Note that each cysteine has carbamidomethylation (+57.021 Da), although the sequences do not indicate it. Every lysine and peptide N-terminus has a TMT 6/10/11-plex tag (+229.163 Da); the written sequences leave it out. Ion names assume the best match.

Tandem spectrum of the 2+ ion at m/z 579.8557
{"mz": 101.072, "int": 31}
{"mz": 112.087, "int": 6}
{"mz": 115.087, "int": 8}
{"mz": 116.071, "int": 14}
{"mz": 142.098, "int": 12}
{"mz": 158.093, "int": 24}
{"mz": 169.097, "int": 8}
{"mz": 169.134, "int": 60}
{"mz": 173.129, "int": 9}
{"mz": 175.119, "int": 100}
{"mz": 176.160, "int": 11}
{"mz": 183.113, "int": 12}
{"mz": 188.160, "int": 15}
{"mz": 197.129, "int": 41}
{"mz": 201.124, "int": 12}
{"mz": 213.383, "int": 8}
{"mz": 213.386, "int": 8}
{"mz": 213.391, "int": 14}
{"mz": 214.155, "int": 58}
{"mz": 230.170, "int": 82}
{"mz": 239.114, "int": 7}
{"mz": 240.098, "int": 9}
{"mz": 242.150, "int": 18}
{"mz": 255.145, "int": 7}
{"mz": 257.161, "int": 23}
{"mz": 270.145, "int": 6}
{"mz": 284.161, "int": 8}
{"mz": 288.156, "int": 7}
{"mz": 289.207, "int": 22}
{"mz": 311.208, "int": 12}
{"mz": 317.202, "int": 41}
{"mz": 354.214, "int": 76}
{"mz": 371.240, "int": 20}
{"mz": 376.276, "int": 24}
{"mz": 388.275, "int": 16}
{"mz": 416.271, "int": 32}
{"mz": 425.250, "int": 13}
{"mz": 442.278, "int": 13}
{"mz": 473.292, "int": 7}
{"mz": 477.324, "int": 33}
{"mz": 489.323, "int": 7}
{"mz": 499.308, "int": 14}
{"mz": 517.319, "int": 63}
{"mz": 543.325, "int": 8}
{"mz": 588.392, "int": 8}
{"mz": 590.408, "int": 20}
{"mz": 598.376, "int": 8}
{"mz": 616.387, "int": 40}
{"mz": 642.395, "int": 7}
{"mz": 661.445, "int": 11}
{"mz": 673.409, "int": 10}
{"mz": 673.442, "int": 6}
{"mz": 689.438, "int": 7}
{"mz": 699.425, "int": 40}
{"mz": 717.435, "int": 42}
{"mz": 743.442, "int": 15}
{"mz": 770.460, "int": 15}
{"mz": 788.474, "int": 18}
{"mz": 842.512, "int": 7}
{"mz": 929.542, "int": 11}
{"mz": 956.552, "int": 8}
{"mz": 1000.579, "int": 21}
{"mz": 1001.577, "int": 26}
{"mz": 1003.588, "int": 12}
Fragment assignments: 175.119: y1; 371.240: y3; 442.278: y4; 543.325: y5; 642.395: y6; 743.442: y7; 842.512: y8; 317.202: b1; 416.271: b2; 517.319: b3; 616.387: b4; 717.435: b5; 788.474: b6; 158.093: y1-NH3; 257.161: y2-NH3; 354.214: y3-NH3; 425.250: y4-NH3; 499.308: b3-H2O; 598.376: b4-H2O; 699.425: b5-H2O; 770.460: b6-H2O; 289.207: a1; 388.275: a2; 489.323: a3; 588.392: a4; 689.438: a5; 169.097: internal AP; 169.134: internal PV-CO; 173.129: internal VT-CO; 183.113: internal VT-H2O; 197.129: internal PV; 201.124: internal VT; 270.145: internal TAP; 112.087: imm. R-NH3; 230.170: cleaved tag
Candidate peptides:
1. SVTVTAPVR	99%
Molecular formula: C48[13C]4H92N13[15N]O15 | Precursor mass error: -0.2 ppm | Share of listed intensity explained: 68% | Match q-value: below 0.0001 | Source protein: Supporter of activation of yellow protein (e(y)3, Q9VWF2) | Location: 1604-1612 | Precursor neutral mass: 1157.697 Da | Order not fixed by the main ion series: P7-V8

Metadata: The sample comes from Drosophila melanogaster. Recorded for this sample: material: whole embryos; time: 3-5 h after egg laying (post-MZT); extract: iPOND streptavidin pull-down of EdU-labelled nascent chromatin; multiplexed conditions: EdU pulse and thymidine chase replicates. The protease used was trypsin. Fragmented by HCD.